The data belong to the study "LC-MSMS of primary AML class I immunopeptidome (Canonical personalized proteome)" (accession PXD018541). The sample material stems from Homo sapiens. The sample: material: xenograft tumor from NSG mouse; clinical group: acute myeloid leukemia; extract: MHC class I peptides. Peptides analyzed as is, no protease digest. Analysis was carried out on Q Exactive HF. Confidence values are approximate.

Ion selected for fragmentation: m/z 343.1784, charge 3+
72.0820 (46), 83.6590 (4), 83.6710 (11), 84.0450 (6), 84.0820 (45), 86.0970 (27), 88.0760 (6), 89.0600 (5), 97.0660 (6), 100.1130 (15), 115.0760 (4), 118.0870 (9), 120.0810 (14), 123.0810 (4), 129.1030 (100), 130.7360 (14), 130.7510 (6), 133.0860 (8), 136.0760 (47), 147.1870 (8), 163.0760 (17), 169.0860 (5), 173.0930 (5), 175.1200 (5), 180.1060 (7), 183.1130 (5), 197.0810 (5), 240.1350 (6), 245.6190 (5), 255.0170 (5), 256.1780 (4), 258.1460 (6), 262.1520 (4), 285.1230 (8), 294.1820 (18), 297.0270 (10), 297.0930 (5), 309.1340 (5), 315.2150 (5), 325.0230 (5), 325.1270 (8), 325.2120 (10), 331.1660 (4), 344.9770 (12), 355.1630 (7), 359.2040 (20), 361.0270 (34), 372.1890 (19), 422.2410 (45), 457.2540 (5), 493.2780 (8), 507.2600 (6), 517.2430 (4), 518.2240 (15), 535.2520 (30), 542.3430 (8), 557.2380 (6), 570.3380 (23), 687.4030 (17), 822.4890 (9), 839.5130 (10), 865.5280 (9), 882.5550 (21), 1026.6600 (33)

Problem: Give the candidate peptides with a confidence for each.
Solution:
1. KENYAGAKF | 99%

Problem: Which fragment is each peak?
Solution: imm(Y) at 136.0760, imm(K-NH3) at 84.0820, y4 at 422.2410, b4 at 535.2520, b3 at 372.1890, y2 at 294.1820, b4-NH3 at 518.2240, imm(F) at 120.0810, y5 at 493.2780, b3-NH3 at 355.1630, b2 at 258.1460, a4 at 507.2600, imm(E-H2O) at 84.0450, b2-H2O at 240.1350, y3++ at 183.1130, b4-H2O at 517.2430

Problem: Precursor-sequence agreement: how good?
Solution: That is an error of -0.1 ppm, since the calculated m/z is 343.1784.

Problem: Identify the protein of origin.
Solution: Proline-rich nuclear receptor coactivator 1 (PNRC1, Q12796), residues 276 to 284.

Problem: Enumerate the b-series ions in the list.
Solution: b2, b3 and b4.